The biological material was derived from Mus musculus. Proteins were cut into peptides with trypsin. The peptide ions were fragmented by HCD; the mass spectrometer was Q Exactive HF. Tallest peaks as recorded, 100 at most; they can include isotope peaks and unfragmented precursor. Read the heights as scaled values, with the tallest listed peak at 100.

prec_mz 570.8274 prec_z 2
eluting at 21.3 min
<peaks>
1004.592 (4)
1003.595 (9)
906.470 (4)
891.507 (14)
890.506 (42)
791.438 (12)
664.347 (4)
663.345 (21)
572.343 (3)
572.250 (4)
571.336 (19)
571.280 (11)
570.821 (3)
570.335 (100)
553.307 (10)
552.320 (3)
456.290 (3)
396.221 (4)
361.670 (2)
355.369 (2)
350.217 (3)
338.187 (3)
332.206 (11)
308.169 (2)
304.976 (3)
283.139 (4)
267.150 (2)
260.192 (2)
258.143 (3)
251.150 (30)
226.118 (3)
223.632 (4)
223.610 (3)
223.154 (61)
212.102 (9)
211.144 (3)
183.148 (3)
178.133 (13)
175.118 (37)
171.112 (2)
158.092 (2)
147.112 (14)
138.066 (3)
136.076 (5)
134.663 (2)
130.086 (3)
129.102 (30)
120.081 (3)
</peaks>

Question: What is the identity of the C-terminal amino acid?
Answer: Arginine [R].

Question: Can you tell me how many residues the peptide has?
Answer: The peptide has 9 residues.

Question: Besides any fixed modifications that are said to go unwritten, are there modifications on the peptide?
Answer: The answer is no.

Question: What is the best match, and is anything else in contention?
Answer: HIVKPLYDR - 99%

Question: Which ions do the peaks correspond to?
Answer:
- imm. Y, 136.076
- y1-NH3+, 158.092
- y1+, 175.118
- int(PL-CO), 183.148
- int(PL), 211.144
- a2+, 223.154
- b2+, 251.150
- b3-H2O+, 332.206
- b3+, 350.217
- y6++, 396.221
- y5+, 663.345
- y5+ 13C, 664.347
- y6+, 791.438
- y7+, 890.506
- y7+ 13C, 891.507
- y8+, 1003.595
- y8+ 13C, 1004.592

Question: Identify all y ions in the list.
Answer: y1, y5, y6, y7 and y8.